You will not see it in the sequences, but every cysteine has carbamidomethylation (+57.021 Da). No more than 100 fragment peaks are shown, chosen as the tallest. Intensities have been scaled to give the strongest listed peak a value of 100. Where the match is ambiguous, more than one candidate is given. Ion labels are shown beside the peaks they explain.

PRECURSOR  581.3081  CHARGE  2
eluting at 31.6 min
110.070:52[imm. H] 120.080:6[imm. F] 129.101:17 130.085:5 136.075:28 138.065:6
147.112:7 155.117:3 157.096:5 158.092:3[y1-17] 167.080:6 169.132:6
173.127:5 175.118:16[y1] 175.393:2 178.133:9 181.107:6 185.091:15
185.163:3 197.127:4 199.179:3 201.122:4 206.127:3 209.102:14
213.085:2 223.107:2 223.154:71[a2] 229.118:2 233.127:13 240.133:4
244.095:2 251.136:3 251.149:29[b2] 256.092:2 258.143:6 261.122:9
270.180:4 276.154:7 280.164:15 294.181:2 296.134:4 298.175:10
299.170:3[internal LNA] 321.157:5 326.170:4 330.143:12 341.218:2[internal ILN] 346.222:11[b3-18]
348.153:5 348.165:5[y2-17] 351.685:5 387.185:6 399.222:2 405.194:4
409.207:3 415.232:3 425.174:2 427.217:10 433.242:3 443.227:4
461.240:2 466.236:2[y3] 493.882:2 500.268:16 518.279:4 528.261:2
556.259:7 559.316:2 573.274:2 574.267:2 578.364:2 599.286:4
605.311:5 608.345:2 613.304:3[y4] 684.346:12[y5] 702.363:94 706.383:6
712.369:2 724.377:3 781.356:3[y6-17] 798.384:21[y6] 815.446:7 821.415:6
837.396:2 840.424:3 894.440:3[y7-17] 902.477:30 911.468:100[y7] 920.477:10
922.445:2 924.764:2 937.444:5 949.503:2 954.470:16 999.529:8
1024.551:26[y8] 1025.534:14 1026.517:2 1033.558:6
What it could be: {"HILNAFTW[Trp->Kynurenin]R": 0.90}
PTMs: oxidation to kynurenine on W8; Error: -6.4 ppm; Organism: Flavobacterium johnsoniae; Precursor neutral mass: 1160.602 Da

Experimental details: The sample was obtained from Flavobacterium johnsoniae UW101. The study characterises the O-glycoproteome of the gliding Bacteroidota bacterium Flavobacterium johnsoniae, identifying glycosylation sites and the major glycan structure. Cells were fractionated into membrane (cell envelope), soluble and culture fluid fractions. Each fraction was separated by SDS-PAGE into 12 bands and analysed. Experimental condition: strain: UW101; material: soluble fraction; extract: SDS-PAGE gel bands, trypsin digest. The digest was prepared with trypsin. Spectrometer: Orbitrap Fusion Lumos.